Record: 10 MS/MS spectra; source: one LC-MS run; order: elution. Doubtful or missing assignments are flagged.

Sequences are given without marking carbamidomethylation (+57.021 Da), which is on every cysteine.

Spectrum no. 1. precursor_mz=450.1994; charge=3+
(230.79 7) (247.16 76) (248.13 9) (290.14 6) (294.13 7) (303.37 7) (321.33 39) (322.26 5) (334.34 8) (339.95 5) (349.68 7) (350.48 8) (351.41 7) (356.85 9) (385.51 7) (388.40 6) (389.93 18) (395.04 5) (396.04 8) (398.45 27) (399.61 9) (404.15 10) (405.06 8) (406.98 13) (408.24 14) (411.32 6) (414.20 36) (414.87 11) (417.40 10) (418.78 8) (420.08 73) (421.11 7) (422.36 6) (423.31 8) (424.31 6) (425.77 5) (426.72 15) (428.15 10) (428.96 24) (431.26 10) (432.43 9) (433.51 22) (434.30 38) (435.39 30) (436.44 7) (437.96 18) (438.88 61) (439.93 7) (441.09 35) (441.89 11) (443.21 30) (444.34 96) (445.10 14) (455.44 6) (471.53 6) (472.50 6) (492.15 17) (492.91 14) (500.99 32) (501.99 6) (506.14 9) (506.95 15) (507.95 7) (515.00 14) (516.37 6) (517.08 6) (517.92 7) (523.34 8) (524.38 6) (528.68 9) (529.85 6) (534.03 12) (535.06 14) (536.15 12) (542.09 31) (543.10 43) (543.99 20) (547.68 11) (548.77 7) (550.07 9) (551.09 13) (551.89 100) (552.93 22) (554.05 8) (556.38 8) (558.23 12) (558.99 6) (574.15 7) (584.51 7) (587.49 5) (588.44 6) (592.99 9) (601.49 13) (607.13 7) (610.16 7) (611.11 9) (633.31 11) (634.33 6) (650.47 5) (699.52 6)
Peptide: unidentified

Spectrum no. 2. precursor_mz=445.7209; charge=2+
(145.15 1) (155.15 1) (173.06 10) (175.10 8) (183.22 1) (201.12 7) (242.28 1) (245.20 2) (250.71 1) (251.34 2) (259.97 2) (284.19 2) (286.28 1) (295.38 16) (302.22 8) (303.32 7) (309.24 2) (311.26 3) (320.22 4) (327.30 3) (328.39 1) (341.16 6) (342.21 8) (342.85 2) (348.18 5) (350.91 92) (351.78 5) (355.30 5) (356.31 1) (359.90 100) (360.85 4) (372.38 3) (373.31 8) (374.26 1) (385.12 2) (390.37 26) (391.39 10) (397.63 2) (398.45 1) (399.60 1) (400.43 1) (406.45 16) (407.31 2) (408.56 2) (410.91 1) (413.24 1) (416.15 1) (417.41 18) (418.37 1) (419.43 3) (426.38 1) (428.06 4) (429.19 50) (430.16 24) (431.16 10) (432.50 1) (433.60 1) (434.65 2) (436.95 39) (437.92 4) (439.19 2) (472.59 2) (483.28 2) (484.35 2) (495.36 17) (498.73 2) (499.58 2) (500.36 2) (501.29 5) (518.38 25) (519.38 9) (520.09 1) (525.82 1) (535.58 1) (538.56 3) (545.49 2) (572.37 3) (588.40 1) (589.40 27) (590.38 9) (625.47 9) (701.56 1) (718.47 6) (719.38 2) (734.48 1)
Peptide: no peptide assigned

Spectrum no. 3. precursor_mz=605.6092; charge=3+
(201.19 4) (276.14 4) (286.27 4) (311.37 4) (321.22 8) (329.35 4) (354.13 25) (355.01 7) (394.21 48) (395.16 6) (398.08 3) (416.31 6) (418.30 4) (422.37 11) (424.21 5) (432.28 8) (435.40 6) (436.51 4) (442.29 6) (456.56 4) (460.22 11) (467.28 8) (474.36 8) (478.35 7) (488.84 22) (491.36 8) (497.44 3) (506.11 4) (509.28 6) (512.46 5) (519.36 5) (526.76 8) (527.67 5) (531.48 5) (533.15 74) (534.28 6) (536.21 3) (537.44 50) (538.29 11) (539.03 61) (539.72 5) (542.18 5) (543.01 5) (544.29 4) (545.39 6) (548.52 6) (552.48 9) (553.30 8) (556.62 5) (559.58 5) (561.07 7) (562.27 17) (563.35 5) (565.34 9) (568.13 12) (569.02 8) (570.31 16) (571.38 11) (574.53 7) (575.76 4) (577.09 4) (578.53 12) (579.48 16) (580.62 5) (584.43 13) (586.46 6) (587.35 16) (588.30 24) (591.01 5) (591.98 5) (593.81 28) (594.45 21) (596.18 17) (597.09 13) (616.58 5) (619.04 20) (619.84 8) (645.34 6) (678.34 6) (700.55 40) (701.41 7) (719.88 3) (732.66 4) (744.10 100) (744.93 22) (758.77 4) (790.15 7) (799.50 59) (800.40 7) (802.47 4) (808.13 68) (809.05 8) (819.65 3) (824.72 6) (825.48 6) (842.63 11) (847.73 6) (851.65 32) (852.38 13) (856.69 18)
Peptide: LSQSYYPHM(ox)EQPYR [0.95]
Annotation: b2 201.19 | b4 416.31 | y7++ or b8++ 488.84 | y8++ 537.44 | y12+++ 539.03 | b9++ or b5-NH3 562.27 | y13+++ 568.13 | b5 579.48 | b5 M+1 580.62 | y9++ 619.04 | y10++ 700.55 | y11++ 744.10 | y12++ 808.13 | y13++ 851.65

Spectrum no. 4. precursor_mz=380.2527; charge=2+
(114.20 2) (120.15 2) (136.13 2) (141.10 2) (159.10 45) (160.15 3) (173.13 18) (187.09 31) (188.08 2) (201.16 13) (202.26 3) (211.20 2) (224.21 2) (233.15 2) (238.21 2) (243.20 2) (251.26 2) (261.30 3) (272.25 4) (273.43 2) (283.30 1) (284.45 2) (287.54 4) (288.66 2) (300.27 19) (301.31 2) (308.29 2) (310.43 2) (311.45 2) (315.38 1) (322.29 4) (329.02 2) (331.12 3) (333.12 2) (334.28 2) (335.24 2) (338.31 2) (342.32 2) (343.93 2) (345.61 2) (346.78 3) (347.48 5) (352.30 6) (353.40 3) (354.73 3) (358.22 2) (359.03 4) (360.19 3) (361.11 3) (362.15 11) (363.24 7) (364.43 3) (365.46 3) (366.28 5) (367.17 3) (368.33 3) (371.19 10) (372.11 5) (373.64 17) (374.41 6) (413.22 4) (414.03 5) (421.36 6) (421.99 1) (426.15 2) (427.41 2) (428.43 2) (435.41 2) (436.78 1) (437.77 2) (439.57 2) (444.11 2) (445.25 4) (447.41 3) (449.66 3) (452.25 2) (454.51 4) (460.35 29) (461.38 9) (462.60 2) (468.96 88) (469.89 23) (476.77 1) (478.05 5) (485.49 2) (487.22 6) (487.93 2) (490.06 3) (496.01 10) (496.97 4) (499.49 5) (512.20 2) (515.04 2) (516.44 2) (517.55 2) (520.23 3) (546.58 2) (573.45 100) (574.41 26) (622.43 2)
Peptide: unassigned

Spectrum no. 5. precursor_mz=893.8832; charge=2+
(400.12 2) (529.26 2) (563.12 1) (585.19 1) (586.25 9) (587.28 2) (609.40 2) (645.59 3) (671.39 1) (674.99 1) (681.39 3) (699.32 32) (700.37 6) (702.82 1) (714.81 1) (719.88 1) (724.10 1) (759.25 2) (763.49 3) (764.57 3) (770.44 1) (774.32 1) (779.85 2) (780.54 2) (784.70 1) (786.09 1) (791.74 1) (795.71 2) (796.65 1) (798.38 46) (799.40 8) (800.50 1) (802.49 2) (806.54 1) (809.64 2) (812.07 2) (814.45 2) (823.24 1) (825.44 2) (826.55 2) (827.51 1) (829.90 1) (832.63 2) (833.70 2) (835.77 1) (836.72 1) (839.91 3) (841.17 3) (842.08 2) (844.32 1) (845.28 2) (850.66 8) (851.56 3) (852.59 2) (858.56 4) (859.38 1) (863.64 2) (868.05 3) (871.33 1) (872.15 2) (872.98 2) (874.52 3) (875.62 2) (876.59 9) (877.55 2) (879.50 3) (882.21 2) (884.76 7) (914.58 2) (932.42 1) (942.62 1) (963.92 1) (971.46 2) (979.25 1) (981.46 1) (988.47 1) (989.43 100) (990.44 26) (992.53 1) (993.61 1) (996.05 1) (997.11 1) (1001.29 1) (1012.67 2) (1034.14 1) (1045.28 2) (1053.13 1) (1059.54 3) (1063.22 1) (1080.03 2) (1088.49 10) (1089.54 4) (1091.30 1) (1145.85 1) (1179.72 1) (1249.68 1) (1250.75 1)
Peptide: no reliable match

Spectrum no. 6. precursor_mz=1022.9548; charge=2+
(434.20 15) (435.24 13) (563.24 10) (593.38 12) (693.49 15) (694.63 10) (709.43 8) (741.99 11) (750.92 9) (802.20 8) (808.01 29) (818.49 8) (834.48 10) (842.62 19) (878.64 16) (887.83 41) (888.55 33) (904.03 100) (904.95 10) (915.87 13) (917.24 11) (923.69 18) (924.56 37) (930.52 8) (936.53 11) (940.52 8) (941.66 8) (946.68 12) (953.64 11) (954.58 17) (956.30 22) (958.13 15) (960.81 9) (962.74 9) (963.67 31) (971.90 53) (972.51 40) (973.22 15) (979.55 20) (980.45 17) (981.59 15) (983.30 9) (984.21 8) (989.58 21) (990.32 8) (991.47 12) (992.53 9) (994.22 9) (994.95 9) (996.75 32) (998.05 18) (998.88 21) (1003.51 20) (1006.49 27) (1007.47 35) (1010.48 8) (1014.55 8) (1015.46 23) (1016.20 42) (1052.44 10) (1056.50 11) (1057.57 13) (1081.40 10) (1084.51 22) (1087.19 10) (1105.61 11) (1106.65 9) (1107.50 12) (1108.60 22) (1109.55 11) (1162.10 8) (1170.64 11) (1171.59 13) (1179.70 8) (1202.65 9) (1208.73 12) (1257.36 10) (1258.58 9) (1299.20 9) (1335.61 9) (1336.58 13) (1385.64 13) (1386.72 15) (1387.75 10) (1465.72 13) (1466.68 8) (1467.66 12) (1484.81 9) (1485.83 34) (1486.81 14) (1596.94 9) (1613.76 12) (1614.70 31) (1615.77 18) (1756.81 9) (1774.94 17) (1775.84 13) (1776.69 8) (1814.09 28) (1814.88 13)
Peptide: no confident match

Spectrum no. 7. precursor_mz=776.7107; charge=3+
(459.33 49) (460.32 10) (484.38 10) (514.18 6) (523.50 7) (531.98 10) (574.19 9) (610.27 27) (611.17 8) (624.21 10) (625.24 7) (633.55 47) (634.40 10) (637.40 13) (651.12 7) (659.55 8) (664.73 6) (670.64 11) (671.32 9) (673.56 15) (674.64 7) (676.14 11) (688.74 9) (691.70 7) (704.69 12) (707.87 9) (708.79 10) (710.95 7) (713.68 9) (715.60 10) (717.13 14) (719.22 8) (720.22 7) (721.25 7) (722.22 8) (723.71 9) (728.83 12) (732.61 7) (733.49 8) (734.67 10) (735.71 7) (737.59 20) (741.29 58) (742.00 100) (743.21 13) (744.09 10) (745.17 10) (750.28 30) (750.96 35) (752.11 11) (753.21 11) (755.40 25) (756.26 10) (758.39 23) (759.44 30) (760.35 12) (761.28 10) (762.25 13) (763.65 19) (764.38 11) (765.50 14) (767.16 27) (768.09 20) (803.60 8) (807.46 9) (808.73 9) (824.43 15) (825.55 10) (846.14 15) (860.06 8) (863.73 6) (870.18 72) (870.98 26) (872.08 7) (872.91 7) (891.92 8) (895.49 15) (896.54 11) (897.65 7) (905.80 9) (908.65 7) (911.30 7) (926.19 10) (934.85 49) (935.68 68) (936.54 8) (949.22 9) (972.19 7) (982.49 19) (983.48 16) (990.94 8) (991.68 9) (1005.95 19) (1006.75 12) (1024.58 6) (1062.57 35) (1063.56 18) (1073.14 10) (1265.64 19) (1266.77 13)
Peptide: no reliable match

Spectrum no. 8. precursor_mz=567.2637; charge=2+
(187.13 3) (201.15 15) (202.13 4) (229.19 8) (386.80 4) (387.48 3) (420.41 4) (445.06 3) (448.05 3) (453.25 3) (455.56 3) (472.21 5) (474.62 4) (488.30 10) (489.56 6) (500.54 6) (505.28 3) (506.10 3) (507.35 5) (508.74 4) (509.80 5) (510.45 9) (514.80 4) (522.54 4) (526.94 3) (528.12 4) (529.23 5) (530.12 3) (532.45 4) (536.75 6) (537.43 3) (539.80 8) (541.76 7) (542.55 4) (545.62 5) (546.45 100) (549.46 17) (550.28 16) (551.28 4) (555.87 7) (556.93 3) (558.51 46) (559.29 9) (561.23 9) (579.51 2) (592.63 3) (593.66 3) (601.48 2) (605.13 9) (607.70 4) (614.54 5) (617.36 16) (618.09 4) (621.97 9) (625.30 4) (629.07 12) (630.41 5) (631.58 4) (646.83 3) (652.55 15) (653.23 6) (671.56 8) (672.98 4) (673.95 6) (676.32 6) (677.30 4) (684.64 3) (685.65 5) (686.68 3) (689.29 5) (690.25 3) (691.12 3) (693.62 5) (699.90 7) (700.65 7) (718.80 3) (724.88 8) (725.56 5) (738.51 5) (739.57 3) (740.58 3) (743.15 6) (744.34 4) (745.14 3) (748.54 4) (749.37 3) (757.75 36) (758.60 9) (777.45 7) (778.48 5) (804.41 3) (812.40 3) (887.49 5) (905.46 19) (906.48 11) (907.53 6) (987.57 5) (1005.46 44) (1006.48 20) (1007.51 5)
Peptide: unknown

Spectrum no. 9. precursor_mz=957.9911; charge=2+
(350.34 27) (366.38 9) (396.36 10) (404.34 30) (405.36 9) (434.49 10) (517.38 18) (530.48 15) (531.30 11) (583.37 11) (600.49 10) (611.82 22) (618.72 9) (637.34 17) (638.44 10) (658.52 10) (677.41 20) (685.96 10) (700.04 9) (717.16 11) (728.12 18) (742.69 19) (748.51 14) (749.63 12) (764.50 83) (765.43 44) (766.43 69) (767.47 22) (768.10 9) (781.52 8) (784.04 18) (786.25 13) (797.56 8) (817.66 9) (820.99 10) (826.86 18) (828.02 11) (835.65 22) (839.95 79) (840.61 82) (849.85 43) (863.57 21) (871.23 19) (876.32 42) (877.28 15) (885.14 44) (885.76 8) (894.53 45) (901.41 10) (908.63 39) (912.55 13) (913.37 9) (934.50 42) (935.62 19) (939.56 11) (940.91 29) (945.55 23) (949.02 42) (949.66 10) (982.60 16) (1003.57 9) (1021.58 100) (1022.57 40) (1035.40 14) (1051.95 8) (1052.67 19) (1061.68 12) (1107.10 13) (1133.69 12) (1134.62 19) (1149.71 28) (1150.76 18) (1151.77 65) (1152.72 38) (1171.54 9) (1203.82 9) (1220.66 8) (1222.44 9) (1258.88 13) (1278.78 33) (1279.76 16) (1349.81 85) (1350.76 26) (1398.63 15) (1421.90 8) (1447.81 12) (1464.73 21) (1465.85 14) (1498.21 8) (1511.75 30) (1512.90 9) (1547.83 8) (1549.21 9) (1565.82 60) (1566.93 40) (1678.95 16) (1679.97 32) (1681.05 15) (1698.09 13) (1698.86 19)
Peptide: VHLTDAEKSAVSCLWAK [0.99]
Annotation: b3 350.34 | y3 404.34 | y3 M+1 405.36 | y4 517.38 | b6 637.34 | y5 677.41 | b7-H2O 748.51 | y6 764.50 | y6 M+1 765.43 | b7 766.43 | b7 M+1 767.47 | y15++ 839.95 | y7 863.57 | b16++ 885.14 | b8 894.53 | y16++ 908.63 | y8 934.50 | y8 M+1 935.62 | prec-H2O++ 949.02 | y9-H2O 1003.57 | y9 1021.58 | y9 M+1 1022.57 | b10 1052.67 | b11-H2O 1133.69 | b11-NH3 1134.62 | y10 1149.71 | y10 M+1 1150.76 | b11 1151.77 | b11 M+1 1152.72 | b12-H2O 1220.66 | y11 1278.78 | y11 M+1 1279.76 | y12 1349.81 | y12 M+1 1350.76 | y13-NH3 1447.81 | y13 1464.73 | y13 M+1 1465.85 | b14 1511.75 | b14 M+1 1512.90 | y14-H2O 1547.83 | y14 1565.82 | y14 M+1 1566.93 | y15 1678.95 | b15-H2O 1679.97 | b15-H2O M+1 1681.05

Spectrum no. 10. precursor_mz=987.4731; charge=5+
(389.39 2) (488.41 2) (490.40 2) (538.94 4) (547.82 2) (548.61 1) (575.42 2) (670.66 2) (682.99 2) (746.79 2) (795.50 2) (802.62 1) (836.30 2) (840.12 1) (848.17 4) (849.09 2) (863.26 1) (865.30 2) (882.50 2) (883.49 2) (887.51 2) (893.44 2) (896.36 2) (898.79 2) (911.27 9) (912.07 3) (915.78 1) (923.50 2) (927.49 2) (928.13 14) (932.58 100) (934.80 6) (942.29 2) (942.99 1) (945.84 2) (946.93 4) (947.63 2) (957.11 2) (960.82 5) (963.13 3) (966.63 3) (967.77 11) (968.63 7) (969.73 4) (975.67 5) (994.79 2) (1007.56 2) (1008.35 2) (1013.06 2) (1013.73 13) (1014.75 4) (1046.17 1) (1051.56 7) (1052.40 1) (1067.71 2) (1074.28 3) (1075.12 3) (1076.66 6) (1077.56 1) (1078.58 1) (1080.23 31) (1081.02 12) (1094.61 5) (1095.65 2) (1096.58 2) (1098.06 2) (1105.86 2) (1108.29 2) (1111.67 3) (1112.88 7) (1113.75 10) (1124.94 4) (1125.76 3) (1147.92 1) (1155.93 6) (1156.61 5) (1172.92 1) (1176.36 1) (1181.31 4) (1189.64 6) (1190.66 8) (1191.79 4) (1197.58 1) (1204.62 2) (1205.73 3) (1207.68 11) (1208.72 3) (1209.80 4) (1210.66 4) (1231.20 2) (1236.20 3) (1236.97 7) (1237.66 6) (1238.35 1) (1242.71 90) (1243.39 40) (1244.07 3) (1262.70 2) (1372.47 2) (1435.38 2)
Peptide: not identified

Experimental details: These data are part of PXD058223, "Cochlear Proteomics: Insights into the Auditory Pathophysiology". Origin (species): Mus musculus. Protein digestion was performed with trypsin. MS instrument: LTQ Orbitrap Velos | fragmentation: CID. Fragment m/z values are accurate only to about 0.5.